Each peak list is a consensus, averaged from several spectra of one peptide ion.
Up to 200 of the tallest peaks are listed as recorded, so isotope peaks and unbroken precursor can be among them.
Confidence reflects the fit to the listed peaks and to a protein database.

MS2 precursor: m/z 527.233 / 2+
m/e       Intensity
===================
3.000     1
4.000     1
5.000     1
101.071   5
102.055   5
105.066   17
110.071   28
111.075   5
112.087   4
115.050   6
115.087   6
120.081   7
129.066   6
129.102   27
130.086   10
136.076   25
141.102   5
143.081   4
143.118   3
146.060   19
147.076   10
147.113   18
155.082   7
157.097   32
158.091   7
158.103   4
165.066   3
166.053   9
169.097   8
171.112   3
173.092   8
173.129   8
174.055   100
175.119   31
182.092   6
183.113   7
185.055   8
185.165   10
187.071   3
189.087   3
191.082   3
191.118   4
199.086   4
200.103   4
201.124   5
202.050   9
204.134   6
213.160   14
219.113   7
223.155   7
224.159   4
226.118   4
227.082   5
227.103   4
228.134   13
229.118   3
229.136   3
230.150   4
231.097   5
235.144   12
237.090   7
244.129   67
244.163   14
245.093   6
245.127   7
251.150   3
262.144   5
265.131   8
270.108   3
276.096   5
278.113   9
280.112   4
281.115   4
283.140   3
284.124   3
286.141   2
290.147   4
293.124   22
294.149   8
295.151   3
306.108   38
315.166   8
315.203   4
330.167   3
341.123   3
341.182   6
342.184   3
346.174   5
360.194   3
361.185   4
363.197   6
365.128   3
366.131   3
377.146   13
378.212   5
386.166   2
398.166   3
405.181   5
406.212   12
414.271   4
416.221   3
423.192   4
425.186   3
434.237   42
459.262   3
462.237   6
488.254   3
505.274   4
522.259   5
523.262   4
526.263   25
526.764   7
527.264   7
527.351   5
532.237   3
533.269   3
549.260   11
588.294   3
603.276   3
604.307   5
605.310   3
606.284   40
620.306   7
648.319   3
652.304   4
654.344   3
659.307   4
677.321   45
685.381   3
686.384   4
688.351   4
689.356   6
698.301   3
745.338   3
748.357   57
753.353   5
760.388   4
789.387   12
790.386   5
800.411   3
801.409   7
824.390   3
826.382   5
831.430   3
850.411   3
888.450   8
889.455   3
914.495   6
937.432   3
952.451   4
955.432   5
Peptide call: SW(+31.99)AAGDATSR
Est. probability: 0.99
Modified residues: dioxidation on W2
Chemical formula: C42H64N14O18
Intensity explained: 25%
Bond coverage: 7 of 9
Protein match: 2-methylcitrate dehydratase (prpD, P77243)
Protein positions: 222-231
Protein's organism: Escherichia coli
Residues the ladder does not order: S1-W2, T8-S9
Identified fragments:
y(8)+ 748.357
y(7)+ 677.321
y(4)+ 434.237
y(6)+ 606.284
b(2)+ 306.108
y(1)+ 175.119
b(3)+ 377.146
y(5)+ 549.260
a(2)+ 278.113
y(1)-NH3+ 158.091
y(2)-NH3+ 245.127
y(3)+ 363.197
y(3)-NH3+ 346.174
imm R-NH3 112.087
y(7)-H2O+ 659.307
int AAG 200.103
y(4)-H2O+ 416.221
y(5)-NH3+ 532.237

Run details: This sample is of Escherichia coli origin. Precursor fragmentation: HCD.